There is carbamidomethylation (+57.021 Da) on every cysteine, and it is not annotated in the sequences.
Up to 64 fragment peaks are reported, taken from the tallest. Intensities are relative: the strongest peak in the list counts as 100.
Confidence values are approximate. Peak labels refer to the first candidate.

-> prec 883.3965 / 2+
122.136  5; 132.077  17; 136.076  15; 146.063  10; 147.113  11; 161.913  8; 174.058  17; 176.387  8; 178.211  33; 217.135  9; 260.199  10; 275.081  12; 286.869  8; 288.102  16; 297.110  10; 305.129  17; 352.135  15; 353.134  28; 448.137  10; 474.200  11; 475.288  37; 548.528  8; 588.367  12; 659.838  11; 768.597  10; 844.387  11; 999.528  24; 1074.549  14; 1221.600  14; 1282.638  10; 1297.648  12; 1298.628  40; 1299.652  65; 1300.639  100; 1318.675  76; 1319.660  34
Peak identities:
- y1 +K, 147.11
- y2 +L, 260.20
- y4 +SQ, 475.29
- y5 +L, 588.37
- y9, 1074.55
- y10 +F, 1221.60
- y11 +P, 1318.68
- y11++, 659.84
- b1 +(+42.01)-M, 174.06
- b2 +N, 288.10
- b3 +C, 448.14
- y11-H2O, 1300.64
- a1, 146.06
- int. NC, 275.08
- int. PFND, 474.20
First choice: (+42.01)-MNCPFNDEQLSQLK - almost certain, 99%
Calculated monoisotopic mass: 1764.7811 Da
Explained intensity: 48%
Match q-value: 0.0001
Observed mass: 1764.778 Da

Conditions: Species in the dataset: Spodoptera frugiperda and Trichoplusia ni. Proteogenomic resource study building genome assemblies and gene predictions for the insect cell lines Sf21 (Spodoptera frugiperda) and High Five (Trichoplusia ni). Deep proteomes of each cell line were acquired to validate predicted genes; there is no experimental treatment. Sample details: strain: High Five; material: cells; extract: tryptic peptides, high pH reversed-phase prefractionated; method: MaxQuant Andromeda peak list, HCD FTMS. The proteins were cleaved with trypsin. Fragment m/z values are singly charged equivalents where a charge could be assigned, and as recorded otherwise.